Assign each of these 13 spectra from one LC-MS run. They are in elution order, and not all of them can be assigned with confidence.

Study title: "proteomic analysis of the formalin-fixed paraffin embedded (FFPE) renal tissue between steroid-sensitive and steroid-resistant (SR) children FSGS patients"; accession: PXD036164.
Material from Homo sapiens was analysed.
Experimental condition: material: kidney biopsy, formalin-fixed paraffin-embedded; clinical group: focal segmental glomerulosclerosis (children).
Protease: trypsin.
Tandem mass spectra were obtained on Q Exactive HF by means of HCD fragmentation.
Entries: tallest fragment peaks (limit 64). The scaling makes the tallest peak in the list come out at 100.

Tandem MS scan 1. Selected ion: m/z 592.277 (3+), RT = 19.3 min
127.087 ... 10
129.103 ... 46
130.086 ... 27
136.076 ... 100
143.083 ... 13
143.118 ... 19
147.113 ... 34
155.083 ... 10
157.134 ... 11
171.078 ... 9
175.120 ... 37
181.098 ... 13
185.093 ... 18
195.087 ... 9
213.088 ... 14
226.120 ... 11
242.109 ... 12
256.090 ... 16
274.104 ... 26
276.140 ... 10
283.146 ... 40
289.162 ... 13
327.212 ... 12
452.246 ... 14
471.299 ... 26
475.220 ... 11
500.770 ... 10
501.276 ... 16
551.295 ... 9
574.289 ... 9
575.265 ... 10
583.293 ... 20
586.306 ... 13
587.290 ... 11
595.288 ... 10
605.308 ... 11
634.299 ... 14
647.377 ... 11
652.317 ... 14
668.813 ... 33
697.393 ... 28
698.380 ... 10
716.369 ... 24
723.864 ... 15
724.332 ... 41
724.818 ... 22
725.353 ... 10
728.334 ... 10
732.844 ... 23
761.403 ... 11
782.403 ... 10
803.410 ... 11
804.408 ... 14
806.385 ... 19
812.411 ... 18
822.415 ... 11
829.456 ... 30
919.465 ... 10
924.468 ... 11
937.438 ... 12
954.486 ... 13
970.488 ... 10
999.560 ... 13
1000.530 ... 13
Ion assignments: {"175.120": "y1 +R", "289.162": "y2 +N", "475.220": "y4 +GE", "803.410": "y7 +GK(me)E", "595.288": "y10++ +QEE", "668.813": "y11++ +F", "732.844": "y12++ +Q", "806.385": "y13++ +F", "724.332": "y12-NH3++", "283.146": "a2", "136.076": "imm. Y"}
Possible identities:
1. YFQFQEEGK(me)EGENR, 0.65
2. YFQFQEEGKE(me)GENR, 0.20
Observed mass: 1773.809 Da

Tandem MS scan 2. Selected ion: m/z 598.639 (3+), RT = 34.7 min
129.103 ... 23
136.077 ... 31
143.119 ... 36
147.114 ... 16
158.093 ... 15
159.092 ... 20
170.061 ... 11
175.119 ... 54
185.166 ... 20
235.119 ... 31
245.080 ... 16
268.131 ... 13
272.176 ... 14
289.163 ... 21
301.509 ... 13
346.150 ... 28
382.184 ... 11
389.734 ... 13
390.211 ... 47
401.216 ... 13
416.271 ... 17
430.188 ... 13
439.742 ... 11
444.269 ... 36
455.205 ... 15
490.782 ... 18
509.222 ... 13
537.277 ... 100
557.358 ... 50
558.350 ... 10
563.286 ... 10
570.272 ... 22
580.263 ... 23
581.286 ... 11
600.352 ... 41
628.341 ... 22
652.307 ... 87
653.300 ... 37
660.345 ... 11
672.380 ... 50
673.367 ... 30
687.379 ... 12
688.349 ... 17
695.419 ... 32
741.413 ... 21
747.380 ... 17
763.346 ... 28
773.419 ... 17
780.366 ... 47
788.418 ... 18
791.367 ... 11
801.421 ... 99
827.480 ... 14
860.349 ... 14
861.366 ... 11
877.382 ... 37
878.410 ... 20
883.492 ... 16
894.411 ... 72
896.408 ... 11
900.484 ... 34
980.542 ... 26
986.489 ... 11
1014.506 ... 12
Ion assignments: {"175.119": "y1 +R", "289.163": "y2 +N", "390.211": "y3 +T", "537.277": "y4 +F", "652.307": "y5 +D", "780.366": "y6 +Q", "894.411": "y7 +N", "444.269": "b4", "557.358": "b5 +I", "672.380": "b6 +D", "801.421": "b7 +E", "401.216": "b7++", "900.484": "b8 +V", "158.093": "y1-NH3", "763.346": "y6-NH3", "877.382": "y7-NH3", "563.286": "b10-NH3++", "416.271": "a4", "245.080": "internal DE"}
Possible identities:
1. MK(me)GLIDEVNQDFTNR, 0.80
Observed mass: 1792.895 Da

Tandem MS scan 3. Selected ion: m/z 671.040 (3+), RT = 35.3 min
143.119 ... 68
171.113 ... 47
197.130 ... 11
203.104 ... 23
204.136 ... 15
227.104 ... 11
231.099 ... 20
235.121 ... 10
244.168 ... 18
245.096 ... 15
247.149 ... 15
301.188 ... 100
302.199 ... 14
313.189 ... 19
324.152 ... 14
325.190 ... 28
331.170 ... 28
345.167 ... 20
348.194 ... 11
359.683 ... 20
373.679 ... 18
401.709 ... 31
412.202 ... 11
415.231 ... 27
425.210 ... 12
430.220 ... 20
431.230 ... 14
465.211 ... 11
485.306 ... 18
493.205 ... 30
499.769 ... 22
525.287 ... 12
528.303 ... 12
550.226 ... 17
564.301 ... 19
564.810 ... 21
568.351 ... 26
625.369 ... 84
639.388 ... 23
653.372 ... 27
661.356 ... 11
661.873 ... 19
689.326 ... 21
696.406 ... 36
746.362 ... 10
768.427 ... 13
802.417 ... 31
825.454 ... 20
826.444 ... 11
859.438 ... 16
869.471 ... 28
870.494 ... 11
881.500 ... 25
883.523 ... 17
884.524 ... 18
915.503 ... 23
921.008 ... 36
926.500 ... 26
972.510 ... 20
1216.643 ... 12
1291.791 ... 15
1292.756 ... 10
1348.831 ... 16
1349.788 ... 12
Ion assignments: none made
Possible identities: no peptide assigned
Observed mass: 2010.098 Da

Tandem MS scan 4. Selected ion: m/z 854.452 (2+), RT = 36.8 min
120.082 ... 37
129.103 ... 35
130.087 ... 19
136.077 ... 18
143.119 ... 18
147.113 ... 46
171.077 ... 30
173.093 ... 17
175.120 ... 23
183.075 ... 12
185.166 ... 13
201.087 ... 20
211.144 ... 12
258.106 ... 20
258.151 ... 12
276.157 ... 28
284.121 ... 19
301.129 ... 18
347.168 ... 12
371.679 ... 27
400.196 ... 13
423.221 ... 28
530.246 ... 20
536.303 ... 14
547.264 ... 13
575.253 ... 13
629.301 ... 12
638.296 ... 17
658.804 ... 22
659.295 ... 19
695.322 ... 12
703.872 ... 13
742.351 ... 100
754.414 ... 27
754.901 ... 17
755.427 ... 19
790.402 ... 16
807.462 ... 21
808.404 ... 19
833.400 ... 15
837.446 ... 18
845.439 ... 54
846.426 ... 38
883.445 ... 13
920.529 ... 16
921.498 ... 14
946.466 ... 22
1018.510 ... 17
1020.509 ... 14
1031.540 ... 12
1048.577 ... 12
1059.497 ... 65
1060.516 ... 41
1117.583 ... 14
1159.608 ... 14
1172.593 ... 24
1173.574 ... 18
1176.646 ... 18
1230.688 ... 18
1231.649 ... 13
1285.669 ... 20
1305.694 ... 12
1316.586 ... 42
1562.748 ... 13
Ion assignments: {"147.113": "y1 +K", "276.157": "y2 +E", "423.221": "y3 +F", "536.303": "y4 +L", "807.462": "y6 +K(me)E", "920.529": "y7 +L", "1176.646": "y9 +QQ", "1305.694": "y10 +E", "703.872": "y11++ +T", "754.414": "y12++ +T", "201.087": "b2 +EA", "1172.593": "b10", "1285.669": "b11 +L", "129.103": "y1-H2O", "130.087": "y1-NH3", "183.075": "b2-H2O", "284.121": "b3-H2O", "173.093": "a2", "845.439": "p-H2O++", "120.082": "imm. F"}
Possible identities:
1. EATTEQQLK(me)ELFEK, 0.70
2. EATTEQQLKE(me)LFEK, 0.20
Source protein: Betaine--homocysteine S-methyltransferase 1 (BHMT, Q93088)
Species: Homo sapiens
Observed mass: 1706.889 Da

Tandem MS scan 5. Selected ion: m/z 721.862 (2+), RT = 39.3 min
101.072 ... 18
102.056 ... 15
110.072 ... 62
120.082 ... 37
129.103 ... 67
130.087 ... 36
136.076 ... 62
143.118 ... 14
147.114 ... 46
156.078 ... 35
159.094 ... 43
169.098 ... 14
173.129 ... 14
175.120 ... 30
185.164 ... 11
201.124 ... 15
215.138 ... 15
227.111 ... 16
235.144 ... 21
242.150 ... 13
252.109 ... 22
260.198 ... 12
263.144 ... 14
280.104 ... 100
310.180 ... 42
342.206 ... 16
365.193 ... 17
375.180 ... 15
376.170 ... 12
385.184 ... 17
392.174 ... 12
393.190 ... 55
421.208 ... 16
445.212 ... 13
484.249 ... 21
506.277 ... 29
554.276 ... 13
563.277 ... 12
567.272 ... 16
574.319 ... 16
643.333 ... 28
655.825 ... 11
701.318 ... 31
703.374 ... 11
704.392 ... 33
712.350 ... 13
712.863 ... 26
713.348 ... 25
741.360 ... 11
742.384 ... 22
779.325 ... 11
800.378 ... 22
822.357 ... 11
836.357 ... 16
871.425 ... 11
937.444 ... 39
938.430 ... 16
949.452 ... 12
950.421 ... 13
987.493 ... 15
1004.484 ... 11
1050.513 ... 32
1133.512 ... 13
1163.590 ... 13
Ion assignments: {"147.114": "y1 +K", "310.180": "y2 +Y", "701.318": "y5 +FDE", "800.378": "y6 +V", "937.444": "y7 +H", "1050.513": "y8 +L", "1163.590": "y9 +L", "280.104": "b2 +(fo)-NH", "393.190": "b3 +L", "506.277": "b4 +L", "643.333": "b5 +H", "1004.484": "b8 +VFD", "567.272": "b9++ +E", "129.103": "y1-H2O", "130.087": "y1-NH3", "421.208": "y3-H2O", "392.174": "y6-NH3++", "375.180": "b3-H2O", "252.109": "a2", "365.193": "a3", "712.863": "p-H2O++", "713.348": "p-NH3++", "102.056": "imm. E", "110.072": "imm. H", "120.082": "imm. F", "136.076": "imm. Y"}
Possible identities:
1. (fo)-NHLLHVFDEYK, 0.85
Chemical formula: C67H95N17O19
Calculated mass: 1441.6990 Da
Source protein: Annexin A4 (ANXA4, P09525)
Species: Homo sapiens
Observed mass: 1441.709 Da

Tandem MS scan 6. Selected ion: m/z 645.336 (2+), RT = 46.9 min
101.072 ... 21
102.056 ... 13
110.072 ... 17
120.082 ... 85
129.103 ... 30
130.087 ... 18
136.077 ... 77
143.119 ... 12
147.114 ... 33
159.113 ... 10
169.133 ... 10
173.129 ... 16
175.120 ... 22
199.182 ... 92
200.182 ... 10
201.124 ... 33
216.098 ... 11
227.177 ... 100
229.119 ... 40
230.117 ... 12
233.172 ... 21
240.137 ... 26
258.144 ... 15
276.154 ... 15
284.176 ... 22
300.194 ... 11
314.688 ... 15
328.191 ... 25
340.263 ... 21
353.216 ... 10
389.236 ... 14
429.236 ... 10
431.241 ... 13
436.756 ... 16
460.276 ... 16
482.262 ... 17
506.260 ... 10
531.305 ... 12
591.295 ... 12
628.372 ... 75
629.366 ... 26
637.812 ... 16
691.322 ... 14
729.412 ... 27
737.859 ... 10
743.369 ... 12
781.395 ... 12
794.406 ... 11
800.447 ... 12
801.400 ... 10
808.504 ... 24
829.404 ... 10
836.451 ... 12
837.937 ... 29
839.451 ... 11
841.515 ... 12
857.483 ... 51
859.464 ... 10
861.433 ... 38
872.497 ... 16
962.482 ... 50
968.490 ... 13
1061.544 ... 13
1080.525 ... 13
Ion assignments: {"147.114": "y1 +K", "284.176": "y2 +H", "431.241": "y3 +F", "691.322": "y5 +EM", "861.433": "y7 +GI", "962.482": "y8 +T", "1061.544": "y9 +V", "229.119": "b2 +(fo)-TV", "328.191": "b3 +V", "429.236": "b4 +T", "129.103": "y1-H2O", "130.087": "y1-NH3", "102.056": "a1", "201.124": "a2", "300.194": "a3", "240.137": "internal VTG-H2O", "258.144": "internal VTG", "110.072": "imm. H", "120.082": "imm. F"}
Possible identities:
1. (fo)-TVVTGIEMFHK, 0.75
Observed mass: 1288.657 Da

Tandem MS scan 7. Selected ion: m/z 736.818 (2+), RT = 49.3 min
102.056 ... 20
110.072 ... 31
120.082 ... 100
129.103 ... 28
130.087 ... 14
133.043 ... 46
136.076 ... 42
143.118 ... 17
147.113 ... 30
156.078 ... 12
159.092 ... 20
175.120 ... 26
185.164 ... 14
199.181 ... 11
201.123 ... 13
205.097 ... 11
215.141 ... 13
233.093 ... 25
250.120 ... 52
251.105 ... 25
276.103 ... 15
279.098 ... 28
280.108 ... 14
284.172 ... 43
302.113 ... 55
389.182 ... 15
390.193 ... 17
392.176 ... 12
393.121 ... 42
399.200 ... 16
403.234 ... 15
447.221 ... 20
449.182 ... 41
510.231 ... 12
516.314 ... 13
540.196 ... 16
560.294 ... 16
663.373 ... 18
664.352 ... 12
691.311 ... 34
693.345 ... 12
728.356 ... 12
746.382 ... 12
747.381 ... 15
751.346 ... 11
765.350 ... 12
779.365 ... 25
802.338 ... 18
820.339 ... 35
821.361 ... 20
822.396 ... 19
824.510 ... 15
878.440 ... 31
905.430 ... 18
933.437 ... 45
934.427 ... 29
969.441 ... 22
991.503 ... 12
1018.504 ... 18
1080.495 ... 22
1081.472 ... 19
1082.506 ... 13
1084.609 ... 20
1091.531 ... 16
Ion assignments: {"147.113": "y1 +K", "284.172": "y2 +H", "399.200": "y3 +D", "691.311": "y5 +YE", "820.339": "y6 +E", "933.437": "y7 +L", "1080.495": "y8 +F", "233.093": "b2 +(fo)-GF", "393.121": "b3 +C(cam)", "540.196": "b4 +F", "129.103": "y1-H2O", "130.087": "y1-NH3", "510.231": "y4-H2O", "802.338": "y6-H2O", "205.097": "a2", "102.056": "imm. E", "110.072": "imm. H", "120.082": "imm. F", "133.043": "imm. C(cam)", "136.076": "imm. Y"}
Possible identities:
1. (fo)-GFC(cam)FLEYEDHK, 0.90
Chemical formula: C67H89N15O21S
Calculated mass: 1471.6078 Da
Observed mass: 1471.621 Da

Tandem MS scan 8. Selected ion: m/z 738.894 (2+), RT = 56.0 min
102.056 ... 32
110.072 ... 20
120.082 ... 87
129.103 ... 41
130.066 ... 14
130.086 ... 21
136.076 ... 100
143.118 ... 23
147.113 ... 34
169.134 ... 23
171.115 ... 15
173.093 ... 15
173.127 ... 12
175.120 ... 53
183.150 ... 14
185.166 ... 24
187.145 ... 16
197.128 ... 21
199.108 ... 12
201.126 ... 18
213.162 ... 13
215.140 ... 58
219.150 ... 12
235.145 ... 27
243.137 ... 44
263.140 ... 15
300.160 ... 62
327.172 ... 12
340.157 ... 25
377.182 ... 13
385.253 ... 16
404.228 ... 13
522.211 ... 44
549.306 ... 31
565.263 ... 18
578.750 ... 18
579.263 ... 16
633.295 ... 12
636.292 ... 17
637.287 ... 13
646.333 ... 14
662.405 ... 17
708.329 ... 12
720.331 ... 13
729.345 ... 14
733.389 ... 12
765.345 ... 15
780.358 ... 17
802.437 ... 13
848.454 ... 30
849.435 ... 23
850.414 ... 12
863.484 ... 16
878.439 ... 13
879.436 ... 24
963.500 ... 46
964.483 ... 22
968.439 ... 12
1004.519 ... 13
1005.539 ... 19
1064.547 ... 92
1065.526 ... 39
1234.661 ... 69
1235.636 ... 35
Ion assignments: {"175.120": "y1 +R", "549.306": "y4 +NFL", "662.405": "y5 +I", "848.454": "y6 +E(cam)", "963.500": "y7 +D", "1064.547": "y8 +T", "1234.661": "y10 +GL", "243.137": "b2 +LE", "300.160": "b3 +G", "215.140": "a2", "102.056": "imm. E", "120.082": "imm. F"}
Possible identities:
1. LEGLTDE(cam)INFLR, 0.40
2. LEGLTD(cam)EINFLR, 0.30
Observed mass: 1475.773 Da

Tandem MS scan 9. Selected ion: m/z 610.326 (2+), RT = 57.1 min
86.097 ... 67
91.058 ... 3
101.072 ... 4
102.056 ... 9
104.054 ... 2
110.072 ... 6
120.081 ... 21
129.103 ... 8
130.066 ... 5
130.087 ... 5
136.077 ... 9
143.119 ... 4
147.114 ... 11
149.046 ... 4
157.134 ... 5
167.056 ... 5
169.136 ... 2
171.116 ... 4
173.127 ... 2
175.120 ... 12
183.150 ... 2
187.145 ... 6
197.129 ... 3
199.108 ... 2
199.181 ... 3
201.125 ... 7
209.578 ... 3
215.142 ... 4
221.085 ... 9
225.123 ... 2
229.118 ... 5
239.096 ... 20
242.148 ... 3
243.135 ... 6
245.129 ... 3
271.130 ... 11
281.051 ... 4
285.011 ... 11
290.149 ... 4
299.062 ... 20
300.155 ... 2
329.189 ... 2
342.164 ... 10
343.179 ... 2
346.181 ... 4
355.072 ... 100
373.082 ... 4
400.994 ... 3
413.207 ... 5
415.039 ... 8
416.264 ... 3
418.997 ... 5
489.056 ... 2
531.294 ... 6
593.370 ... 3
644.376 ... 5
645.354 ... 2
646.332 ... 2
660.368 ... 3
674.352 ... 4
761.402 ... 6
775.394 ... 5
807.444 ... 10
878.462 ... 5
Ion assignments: {"175.120": "y1 +R", "416.264": "y3 +LQ", "531.294": "y4 +D", "644.376": "y5 +L", "807.444": "y6 +Y", "878.462": "y7 +A", "271.130": "b2 +(fo)-LE", "342.164": "b3 +A", "413.207": "b4 +A", "243.135": "a2", "86.097": "imm. L/I", "101.072": "imm. Q", "102.056": "imm. E", "136.077": "imm. Y"}
Possible identities:
1. (fo)-LEAAYLDLQR, 0.85
Chemical formula: C54H86N14O18
Calculated mass: 1218.6245 Da
Source protein: Tubulin-specific chaperone A (TBCA, O75347)
Species: Homo sapiens
Observed mass: 1218.637 Da

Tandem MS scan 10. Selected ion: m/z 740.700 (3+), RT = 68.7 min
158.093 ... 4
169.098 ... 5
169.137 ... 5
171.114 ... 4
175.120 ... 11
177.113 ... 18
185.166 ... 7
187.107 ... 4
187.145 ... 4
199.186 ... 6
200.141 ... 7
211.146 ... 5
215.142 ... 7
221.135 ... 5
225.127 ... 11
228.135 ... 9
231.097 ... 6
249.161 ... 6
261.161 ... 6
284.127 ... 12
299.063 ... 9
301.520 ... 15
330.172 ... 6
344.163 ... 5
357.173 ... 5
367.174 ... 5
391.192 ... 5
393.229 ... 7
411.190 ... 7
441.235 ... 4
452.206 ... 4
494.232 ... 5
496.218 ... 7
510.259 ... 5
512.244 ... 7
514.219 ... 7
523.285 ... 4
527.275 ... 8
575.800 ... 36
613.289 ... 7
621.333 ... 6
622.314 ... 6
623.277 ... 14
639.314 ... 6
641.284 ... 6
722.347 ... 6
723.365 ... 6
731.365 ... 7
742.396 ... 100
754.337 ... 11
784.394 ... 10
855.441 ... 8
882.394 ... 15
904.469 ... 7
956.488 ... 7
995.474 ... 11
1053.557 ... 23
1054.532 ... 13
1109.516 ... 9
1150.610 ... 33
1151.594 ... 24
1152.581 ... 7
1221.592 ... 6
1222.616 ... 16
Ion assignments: {"175.120": "y1 +R", "393.229": "y3 +FA", "621.333": "y5 +ID", "784.394": "y6 +Y", "855.441": "y7 +A", "956.488": "y8 +T", "1053.557": "y9 +P", "527.275": "y9++", "1150.610": "y10 +P", "575.800": "y10++", "225.127": "b2 +(fo)-VP", "411.190": "b4 +AD", "512.244": "b5 +T", "641.284": "b6 +E", "158.093": "y1-NH3", "494.232": "b5-H2O", "623.277": "b6-H2O", "722.347": "b7-H2O", "613.289": "a6", "284.127": "internal PAD", "514.219": "internal PADTE"}
Possible identities:
1. (fo)-VPADTEVVC(cam)APPTAYIDFAR, 0.80
Observed mass: 2219.078 Da

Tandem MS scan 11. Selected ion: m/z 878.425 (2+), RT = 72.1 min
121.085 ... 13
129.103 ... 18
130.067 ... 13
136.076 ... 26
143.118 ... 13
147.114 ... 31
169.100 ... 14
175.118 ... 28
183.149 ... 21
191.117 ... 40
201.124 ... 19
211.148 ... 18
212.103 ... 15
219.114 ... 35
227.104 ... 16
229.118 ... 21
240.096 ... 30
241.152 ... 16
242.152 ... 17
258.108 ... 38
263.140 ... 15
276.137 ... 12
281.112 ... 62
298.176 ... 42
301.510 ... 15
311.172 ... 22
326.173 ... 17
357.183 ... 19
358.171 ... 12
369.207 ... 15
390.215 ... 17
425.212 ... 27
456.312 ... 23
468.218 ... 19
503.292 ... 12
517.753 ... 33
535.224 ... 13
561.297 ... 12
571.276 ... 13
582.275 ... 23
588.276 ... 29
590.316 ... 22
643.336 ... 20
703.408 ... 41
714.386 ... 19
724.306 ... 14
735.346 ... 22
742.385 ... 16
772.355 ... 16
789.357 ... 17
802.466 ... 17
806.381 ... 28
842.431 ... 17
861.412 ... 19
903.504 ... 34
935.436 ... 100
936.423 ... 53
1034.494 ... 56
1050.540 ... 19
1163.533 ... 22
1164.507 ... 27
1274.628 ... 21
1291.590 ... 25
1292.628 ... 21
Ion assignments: {"281.112": "y2 +FD", "212.103": "b2 +NP", "311.172": "b3 +V", "425.212": "b4 +N", "588.276": "b5 +Y", "735.346": "b6 +F", "806.381": "b7 +A", "935.436": "b8 +E", "1034.494": "b9 +V", "1163.533": "b10 +E", "1291.590": "b11 +Q", "789.357": "b7-NH3", "136.076": "imm. Y"}
Possible identities:
1. NPVNYFAEVEQIAFD, 0.70
2. NPVNYFAEVEQLAFD, 0.25
Observed mass: 1754.835 Da

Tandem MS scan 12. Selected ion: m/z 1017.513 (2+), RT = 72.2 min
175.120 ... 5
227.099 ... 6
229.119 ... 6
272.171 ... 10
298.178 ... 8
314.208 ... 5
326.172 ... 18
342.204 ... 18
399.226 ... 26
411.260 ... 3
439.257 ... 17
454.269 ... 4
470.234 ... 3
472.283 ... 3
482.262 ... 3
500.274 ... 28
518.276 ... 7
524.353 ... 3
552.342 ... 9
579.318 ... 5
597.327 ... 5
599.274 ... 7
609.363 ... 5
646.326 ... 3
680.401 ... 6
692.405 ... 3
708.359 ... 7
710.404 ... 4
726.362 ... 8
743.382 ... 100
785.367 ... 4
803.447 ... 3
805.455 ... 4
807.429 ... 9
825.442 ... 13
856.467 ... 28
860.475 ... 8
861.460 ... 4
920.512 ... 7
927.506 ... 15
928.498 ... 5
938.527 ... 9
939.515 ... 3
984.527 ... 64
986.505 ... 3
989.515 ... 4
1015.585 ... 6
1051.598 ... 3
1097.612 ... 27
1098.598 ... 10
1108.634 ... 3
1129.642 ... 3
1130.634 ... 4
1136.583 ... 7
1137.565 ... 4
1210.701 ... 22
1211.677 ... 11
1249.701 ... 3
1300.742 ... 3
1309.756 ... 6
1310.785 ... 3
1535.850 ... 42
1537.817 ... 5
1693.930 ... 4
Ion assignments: {"175.120": "y1 +R", "272.171": "y2 +P", "803.447": "y7", "860.475": "y8 +G", "989.515": "y9 +E", "1136.583": "y10 +F", "298.178": "b3 +(fo)-VVA", "470.234": "b5 +GD", "599.274": "b6 +E"}
Possible identities:
1. (fo)-VVAGDEWLFEGPGTYIPR, 0.40
Observed mass: 2033.011 Da

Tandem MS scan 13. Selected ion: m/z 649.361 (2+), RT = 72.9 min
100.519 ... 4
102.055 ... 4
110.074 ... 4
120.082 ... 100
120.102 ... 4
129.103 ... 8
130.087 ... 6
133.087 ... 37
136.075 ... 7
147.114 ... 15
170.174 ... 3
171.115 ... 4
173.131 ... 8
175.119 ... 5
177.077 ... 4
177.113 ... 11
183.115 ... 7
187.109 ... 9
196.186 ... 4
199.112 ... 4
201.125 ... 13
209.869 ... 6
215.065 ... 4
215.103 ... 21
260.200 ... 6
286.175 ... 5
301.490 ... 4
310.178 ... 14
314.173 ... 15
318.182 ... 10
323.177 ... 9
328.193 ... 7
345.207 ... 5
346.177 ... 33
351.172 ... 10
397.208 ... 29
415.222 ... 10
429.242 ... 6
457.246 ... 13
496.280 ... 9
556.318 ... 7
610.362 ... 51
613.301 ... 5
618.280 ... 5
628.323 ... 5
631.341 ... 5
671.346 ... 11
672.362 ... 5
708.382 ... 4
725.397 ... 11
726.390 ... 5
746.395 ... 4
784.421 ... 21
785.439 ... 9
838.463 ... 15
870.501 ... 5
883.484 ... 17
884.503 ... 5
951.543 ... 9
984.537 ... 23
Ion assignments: {"147.114": "y1 +K", "310.178": "y2 +Y", "457.246": "y3 +F", "556.318": "y4 +V", "671.346": "y5 +D", "784.421": "y6 +I", "883.484": "y7 +V", "984.537": "y8 +T", "215.103": "b2 +(fo)-SV", "314.173": "b3 +V", "415.222": "b4 +T", "129.103": "y1-H2O", "130.087": "y1-NH3", "397.208": "b4-H2O", "496.280": "b5-H2O", "187.109": "a2", "286.175": "a3", "173.131": "internal VT-CO", "183.115": "internal VT-H2O", "201.125": "internal VT", "120.082": "imm. F", "136.075": "imm. Y"}
Possible identities:
1. (fo)-SVVTVIDVFYK, 0.85
Chemical formula: C62H96N12O18
Calculated mass: 1296.6966 Da
Source protein: Filaggrin-2 (FLG2, Q5D862)
Species: Homo sapiens
Observed mass: 1296.707 Da